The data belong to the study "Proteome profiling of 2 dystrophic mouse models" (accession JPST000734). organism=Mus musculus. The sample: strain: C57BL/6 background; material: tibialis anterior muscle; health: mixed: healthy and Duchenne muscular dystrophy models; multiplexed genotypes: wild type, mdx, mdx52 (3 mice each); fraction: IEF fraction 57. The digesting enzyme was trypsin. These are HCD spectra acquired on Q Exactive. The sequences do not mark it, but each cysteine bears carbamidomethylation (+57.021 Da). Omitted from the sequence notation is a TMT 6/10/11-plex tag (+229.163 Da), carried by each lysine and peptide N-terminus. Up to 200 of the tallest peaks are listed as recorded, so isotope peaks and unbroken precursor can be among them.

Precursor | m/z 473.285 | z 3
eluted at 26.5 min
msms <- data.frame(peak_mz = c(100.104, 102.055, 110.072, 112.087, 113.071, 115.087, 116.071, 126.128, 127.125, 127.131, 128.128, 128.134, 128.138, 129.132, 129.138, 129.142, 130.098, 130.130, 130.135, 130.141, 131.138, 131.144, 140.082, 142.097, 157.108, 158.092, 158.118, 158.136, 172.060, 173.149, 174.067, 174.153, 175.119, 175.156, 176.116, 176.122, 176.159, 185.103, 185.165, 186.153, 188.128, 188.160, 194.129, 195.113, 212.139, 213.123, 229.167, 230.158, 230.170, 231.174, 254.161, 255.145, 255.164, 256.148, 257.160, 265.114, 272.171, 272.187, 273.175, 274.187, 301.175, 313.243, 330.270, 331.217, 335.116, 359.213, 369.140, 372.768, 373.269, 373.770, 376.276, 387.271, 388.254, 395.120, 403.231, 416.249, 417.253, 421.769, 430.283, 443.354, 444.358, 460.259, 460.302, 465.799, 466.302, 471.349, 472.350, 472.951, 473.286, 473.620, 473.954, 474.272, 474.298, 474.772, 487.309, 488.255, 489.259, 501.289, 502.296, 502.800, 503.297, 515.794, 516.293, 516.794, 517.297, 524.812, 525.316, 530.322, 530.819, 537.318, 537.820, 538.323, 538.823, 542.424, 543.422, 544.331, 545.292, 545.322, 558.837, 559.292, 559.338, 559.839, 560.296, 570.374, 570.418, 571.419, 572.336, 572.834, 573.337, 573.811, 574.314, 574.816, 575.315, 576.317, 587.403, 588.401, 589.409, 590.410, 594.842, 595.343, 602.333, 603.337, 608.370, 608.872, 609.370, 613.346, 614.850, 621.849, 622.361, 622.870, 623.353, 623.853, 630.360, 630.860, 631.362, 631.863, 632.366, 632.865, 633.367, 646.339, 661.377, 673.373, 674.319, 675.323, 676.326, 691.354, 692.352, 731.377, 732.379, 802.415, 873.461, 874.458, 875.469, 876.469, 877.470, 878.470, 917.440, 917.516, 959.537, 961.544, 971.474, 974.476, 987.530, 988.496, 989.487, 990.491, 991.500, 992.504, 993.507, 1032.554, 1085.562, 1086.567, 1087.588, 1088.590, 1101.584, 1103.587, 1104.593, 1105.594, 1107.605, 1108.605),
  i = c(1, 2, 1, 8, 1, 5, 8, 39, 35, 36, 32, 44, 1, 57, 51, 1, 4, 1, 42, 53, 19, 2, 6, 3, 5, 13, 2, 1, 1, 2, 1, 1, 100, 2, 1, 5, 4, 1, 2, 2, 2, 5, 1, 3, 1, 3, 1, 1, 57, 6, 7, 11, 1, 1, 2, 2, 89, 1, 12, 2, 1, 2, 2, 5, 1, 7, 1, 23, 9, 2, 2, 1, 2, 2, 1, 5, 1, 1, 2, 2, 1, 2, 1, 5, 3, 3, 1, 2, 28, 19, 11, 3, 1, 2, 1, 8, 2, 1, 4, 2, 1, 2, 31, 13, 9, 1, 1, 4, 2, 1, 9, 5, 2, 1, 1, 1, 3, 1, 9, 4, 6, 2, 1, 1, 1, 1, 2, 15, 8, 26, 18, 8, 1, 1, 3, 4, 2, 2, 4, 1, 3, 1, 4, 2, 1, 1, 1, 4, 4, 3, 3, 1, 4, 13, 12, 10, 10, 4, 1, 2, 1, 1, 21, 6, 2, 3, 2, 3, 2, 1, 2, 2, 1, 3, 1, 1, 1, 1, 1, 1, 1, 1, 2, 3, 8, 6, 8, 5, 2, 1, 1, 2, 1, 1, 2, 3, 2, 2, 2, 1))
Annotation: 175.119: y1, 230.170: cleaved tag, 129.132: reporter, 130.141: reporter, 129.138: reporter, 128.134: reporter, 130.135: reporter, 126.128: reporter, 127.131: reporter, 127.125: reporter, 128.128: reporter, 516.293: b5^2+, 473.286: precursor^3+, 372.768: y4^2+, 674.319: b4, 131.138: reporter, 473.620: precursor^3+ iso1, 572.834: b6^2+, 516.794: b5^2+ iso1, 158.092: y1-NH3, 473.954: precursor^3+ iso2, 517.297: b5^2+ iso2, 373.269: y4^2+ iso1, 112.087: imm. R-NH3, 488.255: b2, 573.337: b6^2+ iso1, 359.213: b1, 675.323: b4 iso1, 231.174: cleaved tag iso1, 157.108: y1-H2O, 176.122: y1 iso1, 465.799: y6^2+, 331.217: a1, 530.322: y7^2+, 559.292: b3, 466.302: y6^2+ iso1, 257.160: y2-NH3, 274.187: y2, 489.259: b2 iso1, 530.819: y7^2+ iso1, 460.259: a2, 373.770: y4^2+ iso2, 676.326: b4 iso2, 102.055: imm. E, 131.144: reporter, 430.283: y5^2+, 570.418: internal-KLV, 129.142: reporter, 128.138: reporter, 560.296: b3 iso1, 421.769: y5-NH3^2+, 387.271: y3, 544.331: internal-ADK, 130.130: reporter, 673.373: internal-EADK, 571.419: internal-KLV iso1
Call: EEADKLVR [0.99]
Elemental formula: C56[13C]8H110N14[15N]2O19 | Share of listed intensity explained: 63% | Bond coverage: 7 of 7 | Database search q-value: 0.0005 | Taxon: Mus musculus